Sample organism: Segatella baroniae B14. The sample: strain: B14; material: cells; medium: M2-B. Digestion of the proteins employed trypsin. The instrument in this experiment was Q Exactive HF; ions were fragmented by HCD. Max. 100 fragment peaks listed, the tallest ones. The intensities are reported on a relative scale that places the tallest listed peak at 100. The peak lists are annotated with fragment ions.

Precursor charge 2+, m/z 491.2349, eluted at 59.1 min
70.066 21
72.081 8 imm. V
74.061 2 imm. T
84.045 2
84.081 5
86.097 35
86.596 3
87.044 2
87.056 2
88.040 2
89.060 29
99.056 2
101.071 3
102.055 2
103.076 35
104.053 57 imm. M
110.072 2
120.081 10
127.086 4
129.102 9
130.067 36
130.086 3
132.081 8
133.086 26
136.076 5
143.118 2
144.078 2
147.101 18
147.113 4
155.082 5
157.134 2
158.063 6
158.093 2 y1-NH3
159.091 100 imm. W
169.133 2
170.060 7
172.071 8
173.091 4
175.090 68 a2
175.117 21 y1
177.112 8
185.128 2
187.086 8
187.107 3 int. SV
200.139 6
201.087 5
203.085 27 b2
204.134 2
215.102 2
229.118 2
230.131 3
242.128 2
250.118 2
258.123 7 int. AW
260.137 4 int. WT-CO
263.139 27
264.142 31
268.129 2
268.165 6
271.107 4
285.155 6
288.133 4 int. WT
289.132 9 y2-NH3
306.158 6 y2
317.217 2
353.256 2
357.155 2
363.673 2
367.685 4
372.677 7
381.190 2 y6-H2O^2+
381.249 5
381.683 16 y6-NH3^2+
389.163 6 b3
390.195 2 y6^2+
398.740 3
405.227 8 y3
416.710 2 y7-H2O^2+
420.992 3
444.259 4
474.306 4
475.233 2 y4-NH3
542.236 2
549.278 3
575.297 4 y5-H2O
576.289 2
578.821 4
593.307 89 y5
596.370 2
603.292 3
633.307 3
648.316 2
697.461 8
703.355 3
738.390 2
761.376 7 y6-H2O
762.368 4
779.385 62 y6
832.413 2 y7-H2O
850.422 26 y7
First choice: MAWTSVMR, high
Chemical formula: C42H68N12O11S2
Calculated mass: 980.4572 Da
Precursor error: -2.0 ppm
Matched intensity: 52%
From protein: Hydrolase, carbon-nitrogen family (PBR_1894, D8DUY8)
Position in protein: 195-202
Observed mass: 980.455 Da